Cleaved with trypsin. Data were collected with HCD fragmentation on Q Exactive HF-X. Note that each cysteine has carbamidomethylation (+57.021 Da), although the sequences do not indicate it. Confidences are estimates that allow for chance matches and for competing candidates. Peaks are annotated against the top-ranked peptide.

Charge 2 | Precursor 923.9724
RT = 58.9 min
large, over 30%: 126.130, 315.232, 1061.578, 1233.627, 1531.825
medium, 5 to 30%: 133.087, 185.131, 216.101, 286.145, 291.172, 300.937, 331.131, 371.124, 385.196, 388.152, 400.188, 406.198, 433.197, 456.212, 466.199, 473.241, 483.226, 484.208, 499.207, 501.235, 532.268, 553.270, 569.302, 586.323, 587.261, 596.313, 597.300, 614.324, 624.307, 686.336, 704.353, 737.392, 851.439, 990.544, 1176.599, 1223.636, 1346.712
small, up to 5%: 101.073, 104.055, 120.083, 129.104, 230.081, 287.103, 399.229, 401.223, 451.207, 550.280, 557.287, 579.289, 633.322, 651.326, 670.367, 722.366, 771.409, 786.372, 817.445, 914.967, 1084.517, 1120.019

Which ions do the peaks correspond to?
291.172 y3 +GSK, 406.198 y4 +D, 553.270 y5 +F, 624.307 y6 +A, 737.392 y7 +L, 851.439 y8 +N, 1061.578 y10 +PI, 1176.599 y11 +D, 1233.627 y12 +G, 1346.712 y13 +L, 216.101 b2 +TN, 331.131 b3 +D, 388.152 b4 +G, 501.235 b5 +L, 614.324 b6 +L, 786.372 b8 +GD, 1223.636 b12, 129.104 y1-H2O, 371.124 b4-NH3, 483.226 b5-H2O, 484.208 b5-NH3, 596.313 b6-H2O, 597.300 b6-NH3, 473.241 a5, 586.323 a6, 914.967 precursor-H2O++, 185.131 internal LA, 230.081 internal ND, 286.145 internal DGL, 287.103 internal NDG, 399.229 internal DGLL, 400.188 internal NDGL, 120.083 imm(F)

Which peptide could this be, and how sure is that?
TNDGLLGDPINLAFDGSK, probability 0.99

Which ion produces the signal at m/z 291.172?
Peak at m/z 291.172, assigned y3: the last 3 residues (GSK), charge 1+.

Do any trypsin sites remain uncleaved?
It has none.